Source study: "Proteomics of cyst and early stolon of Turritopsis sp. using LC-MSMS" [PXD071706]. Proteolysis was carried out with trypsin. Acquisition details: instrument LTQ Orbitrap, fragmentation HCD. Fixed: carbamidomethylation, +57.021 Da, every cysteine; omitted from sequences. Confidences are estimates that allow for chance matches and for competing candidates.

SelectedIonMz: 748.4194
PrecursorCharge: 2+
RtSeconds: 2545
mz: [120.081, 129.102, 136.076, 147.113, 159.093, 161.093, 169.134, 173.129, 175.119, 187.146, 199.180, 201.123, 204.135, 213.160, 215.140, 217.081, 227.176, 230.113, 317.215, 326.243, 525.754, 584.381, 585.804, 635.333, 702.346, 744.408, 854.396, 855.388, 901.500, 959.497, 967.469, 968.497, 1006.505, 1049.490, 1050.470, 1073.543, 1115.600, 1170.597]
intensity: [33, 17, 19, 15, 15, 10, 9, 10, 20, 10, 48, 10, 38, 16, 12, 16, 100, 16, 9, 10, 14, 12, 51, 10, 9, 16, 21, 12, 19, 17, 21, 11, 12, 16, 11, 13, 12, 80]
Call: LLVPNSQCGPLIGK, near certain
Modifications: only the fixed ones | Molecular formula: C66H114N18O19S | Theoretical neutral mass: 1494.8228 Da | Mass error: +0.9 ppm | Cleavages seen: 9 of 13 | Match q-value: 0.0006 | Observed mass: 1494.824 Da | Order not shown by the fragments: S6-Q7, G9-L11
Peak labels: y1-H2O = 129.102, y1 = 147.113, a2 = 199.180, y2 = 204.135, int LV = 213.160, b2 = 227.176, y3 = 317.215, b3 = 326.243, y6 = 584.381, y11^2 = 585.804, y12^2 = 635.333, y7 = 744.408, y9 = 959.497, y10 = 1073.543, y11 = 1170.597